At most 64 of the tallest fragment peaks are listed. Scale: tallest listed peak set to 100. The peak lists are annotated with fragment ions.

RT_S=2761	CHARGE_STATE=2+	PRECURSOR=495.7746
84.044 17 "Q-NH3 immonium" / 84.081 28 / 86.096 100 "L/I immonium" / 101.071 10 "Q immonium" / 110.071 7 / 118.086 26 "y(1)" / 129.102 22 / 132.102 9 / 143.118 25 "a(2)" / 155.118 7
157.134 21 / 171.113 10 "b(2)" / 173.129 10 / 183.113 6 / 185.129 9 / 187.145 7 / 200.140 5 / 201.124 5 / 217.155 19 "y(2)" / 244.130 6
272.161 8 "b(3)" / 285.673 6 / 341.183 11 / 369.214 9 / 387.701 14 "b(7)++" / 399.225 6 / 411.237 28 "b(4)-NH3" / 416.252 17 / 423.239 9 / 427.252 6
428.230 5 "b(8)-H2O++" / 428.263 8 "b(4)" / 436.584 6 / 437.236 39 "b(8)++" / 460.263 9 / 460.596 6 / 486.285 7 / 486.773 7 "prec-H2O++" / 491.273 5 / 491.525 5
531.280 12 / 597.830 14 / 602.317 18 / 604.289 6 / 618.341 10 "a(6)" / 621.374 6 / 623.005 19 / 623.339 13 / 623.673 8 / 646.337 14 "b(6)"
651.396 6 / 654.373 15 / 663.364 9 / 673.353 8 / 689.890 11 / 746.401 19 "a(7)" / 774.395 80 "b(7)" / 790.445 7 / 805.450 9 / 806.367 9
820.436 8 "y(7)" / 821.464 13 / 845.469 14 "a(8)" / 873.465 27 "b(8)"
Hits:
* GLTRSMQVV: 0.99
Precursor mass error: +1.9 ppm | Bond coverage: 6 of 8 | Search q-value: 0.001 | Taxon: Homo sapiens | Residues whose order the peaks leave open: G1-L2, S5-M6

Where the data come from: Species sampled: Homo sapiens. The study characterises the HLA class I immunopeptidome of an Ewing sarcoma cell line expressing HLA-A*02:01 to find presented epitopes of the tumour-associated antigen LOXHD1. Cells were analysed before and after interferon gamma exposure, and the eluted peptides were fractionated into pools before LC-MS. HLA-I complexes from SK-N-MC/HLA-A*02:01 cells were immunoprecipitated (bb7.2 then w6/32) and acid-eluted. Peptides were fractionated on monolithic C18 RP-HPLC into pools, then analysed label-free on an Orbitrap Fusion. Sample conditions: run type: fraction series; strain: SK-N-MC expressing HLA-A*02:01; material: cells; health: Ewing sarcoma; treatment: interferon gamma; dose: 100 IU/mL; time: 24 h; extract: HLA class I peptides (bb7.2 immunoprecipitation); fraction: 6. Take into account that no protease digestion was applied to these peptides. Acquired on Orbitrap Fusion with HCD.